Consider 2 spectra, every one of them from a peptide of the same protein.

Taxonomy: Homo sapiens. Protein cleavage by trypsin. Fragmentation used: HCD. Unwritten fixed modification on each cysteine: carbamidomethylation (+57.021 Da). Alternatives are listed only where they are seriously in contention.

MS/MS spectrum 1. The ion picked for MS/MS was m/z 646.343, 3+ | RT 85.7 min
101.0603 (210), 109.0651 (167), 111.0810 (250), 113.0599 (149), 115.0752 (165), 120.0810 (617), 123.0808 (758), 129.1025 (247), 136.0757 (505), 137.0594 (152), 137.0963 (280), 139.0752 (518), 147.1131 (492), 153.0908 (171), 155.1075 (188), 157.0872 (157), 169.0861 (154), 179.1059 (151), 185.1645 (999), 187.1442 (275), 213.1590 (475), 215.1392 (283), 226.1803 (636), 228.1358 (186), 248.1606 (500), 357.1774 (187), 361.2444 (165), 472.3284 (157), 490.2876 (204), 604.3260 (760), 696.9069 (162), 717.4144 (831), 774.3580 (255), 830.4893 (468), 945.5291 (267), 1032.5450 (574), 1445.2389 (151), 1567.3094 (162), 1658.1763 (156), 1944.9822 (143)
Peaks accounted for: 147.1131 (y1) | 248.1606 (y2) | 361.2444 (y3) | 490.2876 (y4) | 604.3260 (y5) | 717.4144 (y6) | 830.4893 (y7) | 945.5291 (y8) | 1032.5450 (y9) | 213.1590 (b2) | 129.1025 (y1-H2O) | 774.3580 (b7-H2O) | 185.1645 (a2) | 187.1442 (int TL-CO) | 215.1392 (int TL) | 228.1358 (int LN) | 357.1774 (int LNE) | 136.0757 (immonium Y)
Candidates, best first:
1. IVEEGYTLSDILNEITK - 99%

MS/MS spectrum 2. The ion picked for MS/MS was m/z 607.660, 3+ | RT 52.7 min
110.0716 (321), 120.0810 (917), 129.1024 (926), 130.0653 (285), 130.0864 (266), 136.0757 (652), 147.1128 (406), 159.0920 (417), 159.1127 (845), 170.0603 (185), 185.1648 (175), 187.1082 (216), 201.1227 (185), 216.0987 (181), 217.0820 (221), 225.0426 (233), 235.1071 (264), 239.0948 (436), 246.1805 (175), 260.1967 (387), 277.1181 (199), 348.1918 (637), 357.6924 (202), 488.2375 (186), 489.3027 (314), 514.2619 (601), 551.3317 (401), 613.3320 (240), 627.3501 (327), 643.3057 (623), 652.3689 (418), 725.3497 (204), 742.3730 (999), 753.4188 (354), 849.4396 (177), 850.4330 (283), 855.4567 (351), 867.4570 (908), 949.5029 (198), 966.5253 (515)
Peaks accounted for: 147.1128 (y1) | 246.1805 (y2) | 489.3027 (y5) | 652.3689 (y6) | 753.4188 (y7) | 867.4570 (y8) | 966.5253 (y9) | 643.3057 (b6) | 742.3730 (b7) | 855.4567 (b8) | 129.1024 (y1-H2O) | 130.0864 (y1-NH3) | 849.4396 (y8-H2O) | 850.4330 (y8-NH3) | 949.5029 (y9-NH3) | 725.3497 (b7-NH3) | 201.1227 (a2) | 216.0987 (int NT) | 136.0757 (immonium Y)
Candidates, best first:
1. DIKGDNVLVNTYSGVVK - 90%

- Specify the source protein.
  Mitogen-activated protein kinase kinase kinase 15 (MAP3K15, Q6ZN16).

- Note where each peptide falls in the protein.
  DIKGDNVLVNTYSGVVK (773-789), IVEEGYTLSDILNEITK (1261-1277).

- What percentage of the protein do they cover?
  34 of 1313 residues (3%).